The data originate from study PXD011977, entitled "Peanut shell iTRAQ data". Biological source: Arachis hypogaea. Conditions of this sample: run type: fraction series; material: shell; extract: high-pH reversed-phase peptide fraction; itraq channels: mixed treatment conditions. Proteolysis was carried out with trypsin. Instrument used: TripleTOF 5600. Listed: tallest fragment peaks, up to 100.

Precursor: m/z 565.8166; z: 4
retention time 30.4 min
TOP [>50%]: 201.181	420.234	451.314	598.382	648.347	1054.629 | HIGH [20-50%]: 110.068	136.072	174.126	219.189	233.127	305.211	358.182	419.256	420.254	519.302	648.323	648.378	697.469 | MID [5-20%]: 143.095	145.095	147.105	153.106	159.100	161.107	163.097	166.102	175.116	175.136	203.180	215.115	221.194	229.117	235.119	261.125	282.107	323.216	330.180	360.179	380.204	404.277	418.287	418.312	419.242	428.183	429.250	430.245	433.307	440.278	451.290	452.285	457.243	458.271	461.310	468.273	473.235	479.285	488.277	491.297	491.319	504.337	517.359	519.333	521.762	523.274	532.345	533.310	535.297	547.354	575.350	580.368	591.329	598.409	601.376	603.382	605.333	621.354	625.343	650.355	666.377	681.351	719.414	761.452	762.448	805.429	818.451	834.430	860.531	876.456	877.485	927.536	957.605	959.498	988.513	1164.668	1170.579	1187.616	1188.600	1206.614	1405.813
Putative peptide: [iTRAQ8plex]-DVEIDTTQPPYVFK[iTRAQ8plex] 99%
Chemical formula: C90[13C]14H162N22[15N]2O31
Monoisotopic mass: 2259.2248 Da
Explained intensity: 38%
Bonds covered: 10 of 13
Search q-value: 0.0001
Order not shown by the fragments: I4-D5, T6-Q8
Ion assignments:
| m/z | ion |
|---|---|
| 136.072 | imm Y |
| 305.211 | whole tag |
| 420.234 | b1 |
| 433.307 | y1-H2O |
| 451.314 | y1 |
| 457.243 | PPYV internal |
| 479.285 | y5 2+ |
| 491.319 | a2 |
| 519.302 | b2 |
| 580.368 | y2-H2O |
| 598.382 | y2 |
| 648.347 | b3 |
| 697.469 | y3 |
| 860.531 | y4 |
| 876.456 | b5 |
| 959.498 | b6-H2O |
| 1054.629 | y6 |
| 1188.600 | b8-H2O |
| 1206.614 | b8 |